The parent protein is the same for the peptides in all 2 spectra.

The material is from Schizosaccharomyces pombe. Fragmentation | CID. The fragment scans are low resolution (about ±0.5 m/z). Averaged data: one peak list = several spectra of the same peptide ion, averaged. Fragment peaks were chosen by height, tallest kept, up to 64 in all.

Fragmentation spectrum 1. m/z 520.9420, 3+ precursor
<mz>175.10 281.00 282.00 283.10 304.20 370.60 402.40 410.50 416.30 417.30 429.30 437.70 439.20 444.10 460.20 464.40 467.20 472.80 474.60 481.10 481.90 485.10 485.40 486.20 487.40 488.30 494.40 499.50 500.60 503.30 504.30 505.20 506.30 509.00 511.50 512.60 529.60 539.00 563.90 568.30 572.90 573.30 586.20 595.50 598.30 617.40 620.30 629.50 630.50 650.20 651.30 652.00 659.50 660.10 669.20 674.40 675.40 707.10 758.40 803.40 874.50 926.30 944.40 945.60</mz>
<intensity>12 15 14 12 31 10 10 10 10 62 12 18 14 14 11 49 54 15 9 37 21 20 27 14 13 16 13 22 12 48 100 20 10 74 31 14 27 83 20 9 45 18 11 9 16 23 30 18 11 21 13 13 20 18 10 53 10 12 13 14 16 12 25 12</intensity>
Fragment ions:
m/z 175.10: y1 +R
m/z 304.20: y2 +E
m/z 417.30: y3 +L
m/z 504.30: y4 +S
m/z 617.40: y5 +I
m/z 674.40: y6 +G
m/z 803.40: y7 +E
m/z 402.40: y7^2+
m/z 874.50: y8 +A
m/z 437.70: y8^2+
m/z 488.30: y9^2+ +T
m/z 539.00: y10^2+ +T
m/z 595.50: y11^2+ +I
m/z 652.00: y12^2+ +L
m/z 758.40: b7
m/z 944.40: b9 +EG
m/z 472.80: b9^2+
m/z 529.60: b10^2+ +I
m/z 572.90: b11^2+ +S
m/z 629.50: b12^2+ +L
m/z 568.30: b5-H2O
m/z 505.20: y4 isotope
m/z 675.40: y6 isotope
m/z 945.60: b9 isotope
Likeliest peptide: EELITTAEGISLER (prob. 99%)

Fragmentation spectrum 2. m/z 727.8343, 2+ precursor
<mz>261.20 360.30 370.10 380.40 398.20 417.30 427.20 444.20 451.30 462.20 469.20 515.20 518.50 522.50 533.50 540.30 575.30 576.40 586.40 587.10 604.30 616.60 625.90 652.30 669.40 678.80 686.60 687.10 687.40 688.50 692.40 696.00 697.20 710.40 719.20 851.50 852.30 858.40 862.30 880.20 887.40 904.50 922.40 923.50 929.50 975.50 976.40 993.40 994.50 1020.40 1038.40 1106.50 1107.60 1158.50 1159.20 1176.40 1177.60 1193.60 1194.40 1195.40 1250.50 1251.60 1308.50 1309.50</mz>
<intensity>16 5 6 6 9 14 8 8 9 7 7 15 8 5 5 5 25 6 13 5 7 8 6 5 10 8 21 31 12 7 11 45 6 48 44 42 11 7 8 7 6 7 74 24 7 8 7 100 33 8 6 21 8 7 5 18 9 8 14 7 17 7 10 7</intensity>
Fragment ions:
m/z 261.20: y2 +NK
m/z 360.30: y3 +V
m/z 417.30: y4 +G
m/z 575.30: y6 +GT
m/z 851.50: y8 +M[+15.9949]E
m/z 922.40: y9 +A
m/z 993.40: y10 +A
m/z 1106.50: y11 +I
m/z 1193.60: y12 +S
m/z 1250.50: y13 +G
m/z 625.90: y13^2+
m/z 462.20: b5
m/z 604.30: b7 +AA
m/z 880.20: b9 +M[+15.9949]E
m/z 1038.40: b11 +GT
m/z 1194.40: b13 +GV
m/z 1308.50: b14 +N
m/z 904.50: y9-H2O
m/z 975.50: y10-H2O
m/z 444.20: b5-H2O
m/z 515.20: b6-H2O
m/z 862.30: b9-H2O
m/z 1020.40: b11-H2O
m/z 1176.40: b13-H2O
m/z 719.20: precursor-H2O^2+
m/z 576.40: y6 isotope
m/z 923.50: y9 isotope
m/z 994.50: y10 isotope
m/z 1107.60: y11 isotope
m/z 1177.60: b13-H2O isotope
m/z 1195.40: b13 isotope
m/z 1251.60: y13 isotope
m/z 1309.50: b14 isotope
Likeliest peptide: GM[+15.9949]GSIAAM[+15.9949]EGTGVNK (prob. 99%)

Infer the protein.
Inosine-5'-monophosphate dehydrogenase (gua1, O14344).

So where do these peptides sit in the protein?
EELITTAEGISLER (188-201), GMGSIAAMEGTGVNK (419-433).

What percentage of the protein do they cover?
Coverage by residue: 29 of 524 (6%).